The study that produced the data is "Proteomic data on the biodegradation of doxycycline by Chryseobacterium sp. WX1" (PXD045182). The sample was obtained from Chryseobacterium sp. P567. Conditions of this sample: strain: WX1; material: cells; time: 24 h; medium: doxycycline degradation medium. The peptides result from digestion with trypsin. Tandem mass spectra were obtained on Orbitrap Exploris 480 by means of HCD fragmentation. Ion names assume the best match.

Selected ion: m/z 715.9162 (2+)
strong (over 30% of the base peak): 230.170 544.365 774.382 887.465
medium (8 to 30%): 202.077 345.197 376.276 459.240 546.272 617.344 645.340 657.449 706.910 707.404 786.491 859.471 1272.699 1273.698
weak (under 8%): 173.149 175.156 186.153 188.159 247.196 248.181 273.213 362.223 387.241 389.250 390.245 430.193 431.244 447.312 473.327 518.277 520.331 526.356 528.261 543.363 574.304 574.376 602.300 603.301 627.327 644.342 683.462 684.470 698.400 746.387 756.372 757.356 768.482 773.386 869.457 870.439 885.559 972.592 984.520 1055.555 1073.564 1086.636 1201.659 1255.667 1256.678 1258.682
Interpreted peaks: {"376.276": "y1", "447.312": "y2", "544.365": "y3", "657.449": "y4", "786.491": "y5", "885.559": "y6", "972.592": "y7", "1086.636": "y8", "345.197": "b1", "459.240": "b2", "546.272": "b3", "645.340": "b4", "774.382": "b5", "887.465": "b6", "984.520": "b7", "1055.555": "b8", "526.356": "y3-H2O", "768.482": "y5-H2O", "528.261": "b3-H2O", "627.327": "b4-H2O", "756.372": "b5-H2O", "757.356": "b5-NH3", "869.457": "b6-H2O", "870.439": "b6-NH3", "431.244": "a2", "518.277": "a3", "617.344": "a4", "746.387": "a5", "859.471": "a6", "706.910": "precursor-H2O 2+", "707.404": "precursor-NH3 2+", "430.193": "internal NSVE", "230.170": "intact tag"}
Candidates, best first:
#1 [+229.1629]-DNSVEIPAK[+229.1629], probability 99%
Monoisotopic mass: 1429.8182 Da | Precursor error: -0.3 ppm | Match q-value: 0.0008 | Protein: Glutamine synthetase type III (EU348_18090, A0A411DRI2) | Location: 20-28 | Residues whose order the peaks leave open: none